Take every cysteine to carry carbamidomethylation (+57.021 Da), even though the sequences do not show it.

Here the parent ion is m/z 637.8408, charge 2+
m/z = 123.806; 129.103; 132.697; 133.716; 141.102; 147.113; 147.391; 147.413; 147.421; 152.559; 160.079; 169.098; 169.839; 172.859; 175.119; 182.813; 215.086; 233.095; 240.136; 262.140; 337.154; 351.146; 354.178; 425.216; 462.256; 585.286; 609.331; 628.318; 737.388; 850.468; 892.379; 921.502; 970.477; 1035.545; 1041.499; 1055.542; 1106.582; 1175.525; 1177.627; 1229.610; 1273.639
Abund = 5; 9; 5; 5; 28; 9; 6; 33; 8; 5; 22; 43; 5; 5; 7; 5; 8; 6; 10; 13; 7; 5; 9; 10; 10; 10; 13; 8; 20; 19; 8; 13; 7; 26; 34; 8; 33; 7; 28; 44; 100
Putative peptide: PAANAIQFTVDK
How sure: secure
Modified residues: none
Formula: C57H91N15O18
Mass error: +0.3 ppm
Share of listed intensity explained: 46%
Cleavages seen: 10 of 11
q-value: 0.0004
Precursor neutral mass: 1273.667 Da
Peak assignments: y1 147.11; y2 262.14; y4 462.26; y5 609.33; y6 737.39; y7 850.47; y8 921.50; y9 1035.55; y10 1106.58; y11 1177.63; b2 169.10; b3 240.14; b4 354.18; b5 425.22; y1-H2O 129.10; b4-NH3 337.15; a2 141.10

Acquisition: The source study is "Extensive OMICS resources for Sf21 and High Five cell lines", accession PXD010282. The study covers Spodoptera frugiperda and Trichoplusia ni. Experimental condition: strain: High Five; material: cells; extract: tryptic peptides, high pH reversed-phase prefractionated; method: MaxQuant Andromeda peak list, HCD FTMS. Proteolysis: trypsin. Multiply charged fragments may be listed at their singly charged m/z, since the data were charge-deconvoluted.